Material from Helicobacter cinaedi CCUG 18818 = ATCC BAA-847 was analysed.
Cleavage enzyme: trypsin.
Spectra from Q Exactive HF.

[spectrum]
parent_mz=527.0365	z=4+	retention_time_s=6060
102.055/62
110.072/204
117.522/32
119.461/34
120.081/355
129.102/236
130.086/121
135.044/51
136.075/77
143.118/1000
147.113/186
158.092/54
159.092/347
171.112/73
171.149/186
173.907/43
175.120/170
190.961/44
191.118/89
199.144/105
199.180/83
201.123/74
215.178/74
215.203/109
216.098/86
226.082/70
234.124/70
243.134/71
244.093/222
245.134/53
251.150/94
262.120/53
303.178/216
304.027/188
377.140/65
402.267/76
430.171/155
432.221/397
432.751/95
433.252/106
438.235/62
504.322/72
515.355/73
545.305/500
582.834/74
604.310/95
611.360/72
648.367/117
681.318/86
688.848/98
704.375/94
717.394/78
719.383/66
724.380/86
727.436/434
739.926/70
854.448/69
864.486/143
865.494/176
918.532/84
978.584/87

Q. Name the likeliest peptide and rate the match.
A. FNDKVITKSDLDAILEAGR
Conf.: 99%
Other candidates: none

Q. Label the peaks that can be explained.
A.
545.31  y5
432.22  y4
120.08  F immonium
303.18  y3
175.12  y1
604.31  b5
724.38  b13(2+)
717.39  b6
234.12  a2
102.06  E immonium
158.09  y1-NH3
262.12  b2

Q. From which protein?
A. Nitroreducatase family protein (HCBAA847_0825, A0AAI8MM00), residues 16 to 34.

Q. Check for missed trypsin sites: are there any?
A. 2 in total, after K4 and K8.